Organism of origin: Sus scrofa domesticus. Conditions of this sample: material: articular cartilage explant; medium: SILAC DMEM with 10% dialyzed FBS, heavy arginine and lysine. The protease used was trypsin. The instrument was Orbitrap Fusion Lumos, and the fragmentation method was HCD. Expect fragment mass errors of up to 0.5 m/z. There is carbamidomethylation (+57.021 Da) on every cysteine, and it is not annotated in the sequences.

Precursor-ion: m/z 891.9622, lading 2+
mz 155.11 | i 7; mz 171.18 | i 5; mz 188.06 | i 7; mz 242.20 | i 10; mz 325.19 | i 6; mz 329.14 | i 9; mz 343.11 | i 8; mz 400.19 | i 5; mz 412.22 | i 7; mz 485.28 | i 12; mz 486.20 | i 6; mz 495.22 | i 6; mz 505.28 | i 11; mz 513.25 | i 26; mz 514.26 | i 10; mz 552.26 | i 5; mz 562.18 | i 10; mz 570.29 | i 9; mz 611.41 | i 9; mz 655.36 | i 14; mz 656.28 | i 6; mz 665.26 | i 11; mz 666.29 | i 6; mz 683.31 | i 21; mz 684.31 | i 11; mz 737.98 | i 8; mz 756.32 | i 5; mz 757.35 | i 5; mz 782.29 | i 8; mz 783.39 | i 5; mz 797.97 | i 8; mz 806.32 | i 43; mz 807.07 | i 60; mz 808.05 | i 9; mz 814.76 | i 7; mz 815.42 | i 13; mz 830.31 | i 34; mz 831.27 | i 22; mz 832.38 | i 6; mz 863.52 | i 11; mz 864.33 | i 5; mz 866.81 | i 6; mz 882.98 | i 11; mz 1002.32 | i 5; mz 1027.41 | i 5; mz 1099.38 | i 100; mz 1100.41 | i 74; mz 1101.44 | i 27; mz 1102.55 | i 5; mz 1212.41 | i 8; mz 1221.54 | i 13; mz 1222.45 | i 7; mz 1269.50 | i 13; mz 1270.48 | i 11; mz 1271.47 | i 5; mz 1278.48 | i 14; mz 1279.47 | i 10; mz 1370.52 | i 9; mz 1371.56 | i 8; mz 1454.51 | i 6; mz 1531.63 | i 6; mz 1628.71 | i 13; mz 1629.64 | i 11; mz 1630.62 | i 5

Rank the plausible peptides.
GPPGPVGPPGLTGPSGEPGR
Confidence: 99%

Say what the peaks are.
b2 at 155.11; y3 at 329.14; b6 at 505.28; b7 at 562.18; y13 2+ at 611.41; y16 2+ at 737.98; y18 2+ at 815.42; y19 2+ at 863.52; prec-H2O 2+ at 882.98; y13 at 1221.54; y13 iso1 at 1222.45; y14 at 1278.48; y14 iso1 at 1279.47; b17 at 1454.51; y17 at 1531.63; y18 at 1628.71; y18 iso1 at 1629.64

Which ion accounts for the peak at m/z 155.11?
m/z 155.11 = b2; the first 2 residues (GP), charge 1+.

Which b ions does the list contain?
b2, b6, b7 and b17.

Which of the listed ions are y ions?
y3, y13, y14, y16, y17, y18 and y19.